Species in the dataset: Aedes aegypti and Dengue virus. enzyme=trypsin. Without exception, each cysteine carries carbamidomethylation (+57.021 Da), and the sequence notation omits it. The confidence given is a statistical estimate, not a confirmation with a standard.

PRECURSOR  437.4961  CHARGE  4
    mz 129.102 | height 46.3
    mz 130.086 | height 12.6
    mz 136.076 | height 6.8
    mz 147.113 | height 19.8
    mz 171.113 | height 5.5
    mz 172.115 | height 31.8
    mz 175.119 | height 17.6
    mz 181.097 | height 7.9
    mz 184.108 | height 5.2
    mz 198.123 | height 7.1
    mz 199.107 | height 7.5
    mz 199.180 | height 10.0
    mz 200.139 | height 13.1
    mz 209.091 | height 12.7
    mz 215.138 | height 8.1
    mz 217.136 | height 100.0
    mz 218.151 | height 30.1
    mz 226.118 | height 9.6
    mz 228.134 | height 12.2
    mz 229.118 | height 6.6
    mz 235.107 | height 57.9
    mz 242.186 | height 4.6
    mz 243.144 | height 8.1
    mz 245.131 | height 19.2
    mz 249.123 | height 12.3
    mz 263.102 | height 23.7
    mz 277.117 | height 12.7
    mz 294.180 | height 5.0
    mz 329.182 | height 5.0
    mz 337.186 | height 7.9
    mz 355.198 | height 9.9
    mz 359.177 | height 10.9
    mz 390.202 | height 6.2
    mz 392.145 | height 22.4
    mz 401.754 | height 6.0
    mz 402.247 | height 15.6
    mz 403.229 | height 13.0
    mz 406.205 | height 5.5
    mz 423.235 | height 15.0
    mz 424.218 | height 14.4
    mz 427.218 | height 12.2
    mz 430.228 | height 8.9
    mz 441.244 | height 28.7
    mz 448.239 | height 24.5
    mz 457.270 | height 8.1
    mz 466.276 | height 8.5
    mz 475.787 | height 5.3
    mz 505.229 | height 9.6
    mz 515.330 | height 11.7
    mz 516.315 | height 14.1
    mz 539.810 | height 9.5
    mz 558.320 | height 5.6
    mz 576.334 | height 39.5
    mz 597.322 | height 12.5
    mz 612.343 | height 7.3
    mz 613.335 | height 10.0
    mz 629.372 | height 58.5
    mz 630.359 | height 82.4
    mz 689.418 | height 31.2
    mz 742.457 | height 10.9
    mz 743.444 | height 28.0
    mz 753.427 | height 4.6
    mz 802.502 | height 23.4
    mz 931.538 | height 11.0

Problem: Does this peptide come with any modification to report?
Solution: None.

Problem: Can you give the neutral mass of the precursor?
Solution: It comes to 1745.955 Da, via (m/z − 1.00728) × 4.

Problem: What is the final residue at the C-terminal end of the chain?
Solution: Residue: lysine (K).

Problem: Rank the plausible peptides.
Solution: NKPTLDFELIKTEAK
Chance of being right: 99%
Alternatives: none

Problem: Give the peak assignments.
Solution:
y1-H2O 129.102
y1-NH3 130.086
y1 147.113
y2-H2O 200.139
y2 218.151
b2-NH3 226.118
b2 243.144
y3-H2O 329.182
int FEL 390.202
int DFE 392.145
y7 2+ 401.754
b4-H2O 423.235
b4-NH3 424.218
int PTLD 427.218
y4-H2O 430.228
b4 441.244
y4 448.239
y8-H2O 2+ 457.270
y8 2+ 466.276
int LDFE 505.229
y9 2+ 539.810
y5-H2O 558.320
y5 576.334
y10 2+ 597.322
y6 689.418
y7 802.502
y8 931.538

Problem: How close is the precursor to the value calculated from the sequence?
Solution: A theoretical m/z of 437.4964 puts the error at -0.6 ppm.

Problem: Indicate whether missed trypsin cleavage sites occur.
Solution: Missed after K11; count 1.